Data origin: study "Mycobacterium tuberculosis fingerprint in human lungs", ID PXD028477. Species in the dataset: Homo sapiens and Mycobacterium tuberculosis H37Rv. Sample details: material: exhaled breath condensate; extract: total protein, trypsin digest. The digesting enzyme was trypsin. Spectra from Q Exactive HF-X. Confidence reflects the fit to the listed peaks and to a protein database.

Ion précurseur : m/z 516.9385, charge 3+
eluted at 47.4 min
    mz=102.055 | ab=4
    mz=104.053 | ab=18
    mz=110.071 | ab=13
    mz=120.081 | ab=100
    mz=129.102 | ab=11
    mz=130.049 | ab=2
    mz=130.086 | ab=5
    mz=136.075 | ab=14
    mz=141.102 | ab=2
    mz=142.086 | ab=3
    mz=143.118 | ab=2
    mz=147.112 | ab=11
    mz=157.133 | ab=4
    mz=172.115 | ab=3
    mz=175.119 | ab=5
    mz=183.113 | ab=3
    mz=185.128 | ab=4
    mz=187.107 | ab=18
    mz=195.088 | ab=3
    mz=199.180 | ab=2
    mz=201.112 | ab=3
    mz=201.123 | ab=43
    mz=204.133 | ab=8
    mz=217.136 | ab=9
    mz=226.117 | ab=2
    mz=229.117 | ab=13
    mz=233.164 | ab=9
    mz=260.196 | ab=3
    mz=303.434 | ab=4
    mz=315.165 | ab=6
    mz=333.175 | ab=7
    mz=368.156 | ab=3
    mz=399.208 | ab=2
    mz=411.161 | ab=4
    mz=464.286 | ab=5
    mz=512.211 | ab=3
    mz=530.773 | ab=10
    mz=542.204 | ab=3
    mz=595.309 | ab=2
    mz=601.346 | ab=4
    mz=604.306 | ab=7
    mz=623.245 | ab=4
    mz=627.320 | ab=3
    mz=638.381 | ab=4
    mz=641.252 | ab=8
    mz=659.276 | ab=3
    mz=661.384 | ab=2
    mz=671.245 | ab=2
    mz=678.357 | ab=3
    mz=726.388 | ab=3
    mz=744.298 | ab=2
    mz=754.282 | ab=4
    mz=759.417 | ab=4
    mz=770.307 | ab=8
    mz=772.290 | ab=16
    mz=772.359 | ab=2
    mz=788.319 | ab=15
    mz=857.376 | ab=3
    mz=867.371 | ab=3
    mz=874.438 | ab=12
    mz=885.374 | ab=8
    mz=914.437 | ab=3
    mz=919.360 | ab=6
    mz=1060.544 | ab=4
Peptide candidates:
  DLLFK[Carboxymethyl]DSAHGFLK, 0.75
Interpreted peaks:
* 147.112 = y1
* 260.196 = y2
* 204.133 = y3++
* 464.286 = y4
* 601.346 = y5
* 759.417 = y7
* 874.438 = y8
* 1060.544 = y9
* 530.773 = y9++
* 604.306 = y10++
* 229.117 = b2
* 129.102 = y1-H2O
* 130.086 = y1-NH3
* 595.309 = y10-H2O++
* 201.123 = a2
* 195.088 = int(HG)
* 411.161 = int(DSAH)
* 110.071 = immonium H
* 120.081 = immonium F